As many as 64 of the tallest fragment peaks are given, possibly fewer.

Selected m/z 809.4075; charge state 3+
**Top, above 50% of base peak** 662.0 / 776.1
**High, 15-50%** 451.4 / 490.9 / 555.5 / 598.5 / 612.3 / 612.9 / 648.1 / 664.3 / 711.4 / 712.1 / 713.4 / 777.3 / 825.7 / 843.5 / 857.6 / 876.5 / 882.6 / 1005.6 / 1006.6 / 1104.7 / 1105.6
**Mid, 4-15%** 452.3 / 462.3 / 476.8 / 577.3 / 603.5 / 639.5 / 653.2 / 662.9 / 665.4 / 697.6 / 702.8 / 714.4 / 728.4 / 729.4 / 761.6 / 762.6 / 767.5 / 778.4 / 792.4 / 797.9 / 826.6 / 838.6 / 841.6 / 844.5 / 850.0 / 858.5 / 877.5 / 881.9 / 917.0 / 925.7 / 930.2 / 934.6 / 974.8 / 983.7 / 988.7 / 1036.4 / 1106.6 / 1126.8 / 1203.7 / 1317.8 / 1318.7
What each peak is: 462.3 (y3); 490.9 (b5++); 555.5 (b6++); 577.3 (y4); 612.3 (b7++); 662.0 (b8++); 664.3 (y5); 665.4 (y5 13C); 711.4 (b9++); 728.4 (b3); 729.4 (b3 13C); 776.1 (b10++); 792.4 (y13++); 825.7 (b11++); 843.5 (b4); 844.5 (b4 13C); 850.0 (y14++); 876.5 (y7); 877.5 (y7 13C); 881.9 (b12++); 925.7 (b13++); 1005.6 (y8); 1006.6 (y8 13C); 1104.7 (y9); 1105.6 (y9 13C); 1126.8 (b16++); 1203.7 (y10); 1317.8 (y11); 1318.7 (y11 13C)
Proposed sequence: [TMTpro]-FFEDHENVVEVLSDWTR
Confidence: confident, 99%
Not ruled out: none in contention
Molecular formula: C104[13C]7H161N25[15N]2O34
Calculated monoisotopic mass: 2425.1875 Da
Error: +5.4 ppm
Explained intensity: 59%
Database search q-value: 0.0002
Protein: Amyloid beta A4 precursor protein-binding family B member 1-interacting protein (APBB1IP, Q7Z5R6)
Location: 233-249
Order not fixed by the main ion series: F1-E3, W15-T16

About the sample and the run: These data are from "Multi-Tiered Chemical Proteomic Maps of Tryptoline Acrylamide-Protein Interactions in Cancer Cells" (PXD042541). Sample species: Homo sapiens. The study maps protein targets of stereochemically defined, alkyne-tagged tryptoline acrylamide electrophiles (stereoprobes) in human cancer cells. It combines protein-directed and cysteine-directed activity-based protein profiling of compound-treated cells. Each run appears to combine several compound treatments in one multiplexed sample. Recorded for this sample: strain: Ramos; material: cells. Peptides were produced with trypsin as the protease. Precursor fragmentation: CID. The fragment scans are low resolution (about ±0.5 m/z).